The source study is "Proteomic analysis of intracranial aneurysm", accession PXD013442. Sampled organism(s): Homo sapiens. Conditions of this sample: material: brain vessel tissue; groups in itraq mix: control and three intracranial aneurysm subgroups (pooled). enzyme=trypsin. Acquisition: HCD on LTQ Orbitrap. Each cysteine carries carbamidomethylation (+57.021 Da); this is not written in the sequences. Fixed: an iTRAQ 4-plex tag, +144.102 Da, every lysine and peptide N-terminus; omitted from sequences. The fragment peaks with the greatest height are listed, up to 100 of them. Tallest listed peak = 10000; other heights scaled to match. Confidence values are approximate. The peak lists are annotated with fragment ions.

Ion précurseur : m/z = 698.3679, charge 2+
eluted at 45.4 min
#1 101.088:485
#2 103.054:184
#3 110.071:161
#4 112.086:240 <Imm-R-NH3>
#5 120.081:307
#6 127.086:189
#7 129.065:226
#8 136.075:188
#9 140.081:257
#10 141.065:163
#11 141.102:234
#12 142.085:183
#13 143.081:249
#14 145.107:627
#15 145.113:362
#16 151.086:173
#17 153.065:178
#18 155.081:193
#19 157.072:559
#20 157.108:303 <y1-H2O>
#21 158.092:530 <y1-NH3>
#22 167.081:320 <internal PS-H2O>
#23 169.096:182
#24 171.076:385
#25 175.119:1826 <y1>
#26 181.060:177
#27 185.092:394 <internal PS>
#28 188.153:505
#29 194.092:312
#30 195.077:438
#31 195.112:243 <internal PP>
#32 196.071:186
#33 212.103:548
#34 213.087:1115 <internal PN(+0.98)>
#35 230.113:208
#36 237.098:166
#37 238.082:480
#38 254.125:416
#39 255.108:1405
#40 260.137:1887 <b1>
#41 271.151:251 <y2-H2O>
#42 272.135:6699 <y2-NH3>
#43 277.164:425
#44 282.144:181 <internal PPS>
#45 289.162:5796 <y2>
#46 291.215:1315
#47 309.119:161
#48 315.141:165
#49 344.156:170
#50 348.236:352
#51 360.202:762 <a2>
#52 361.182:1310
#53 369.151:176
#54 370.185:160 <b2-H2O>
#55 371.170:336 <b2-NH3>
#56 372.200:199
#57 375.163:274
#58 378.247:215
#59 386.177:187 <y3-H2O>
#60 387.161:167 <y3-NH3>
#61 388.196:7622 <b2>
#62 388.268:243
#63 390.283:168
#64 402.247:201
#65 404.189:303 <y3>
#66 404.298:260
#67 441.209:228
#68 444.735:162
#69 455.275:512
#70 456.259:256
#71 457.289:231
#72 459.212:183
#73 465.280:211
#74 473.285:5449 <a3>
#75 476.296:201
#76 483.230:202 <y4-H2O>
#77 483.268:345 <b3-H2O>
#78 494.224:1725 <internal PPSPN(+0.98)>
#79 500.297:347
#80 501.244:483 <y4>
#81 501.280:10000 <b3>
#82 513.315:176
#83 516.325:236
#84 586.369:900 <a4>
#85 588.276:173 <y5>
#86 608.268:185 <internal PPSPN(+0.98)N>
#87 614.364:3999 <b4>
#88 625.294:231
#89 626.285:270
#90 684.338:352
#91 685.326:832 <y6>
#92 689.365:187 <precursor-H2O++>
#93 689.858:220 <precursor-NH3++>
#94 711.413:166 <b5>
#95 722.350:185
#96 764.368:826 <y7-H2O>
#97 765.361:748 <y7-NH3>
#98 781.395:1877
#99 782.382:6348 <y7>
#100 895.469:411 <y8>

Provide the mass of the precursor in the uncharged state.
Multiplying (m/z − 1.00728) by 2 gives a neutral mass of 1394.721 Da.

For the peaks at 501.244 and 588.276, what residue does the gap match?
The spacing comes out at 87.032. That corresponds to serine (S), residue mass 87.032.

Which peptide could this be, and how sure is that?
DQLLPPSPN(+0.98)NR
Conf.: 99%
Other contenders: -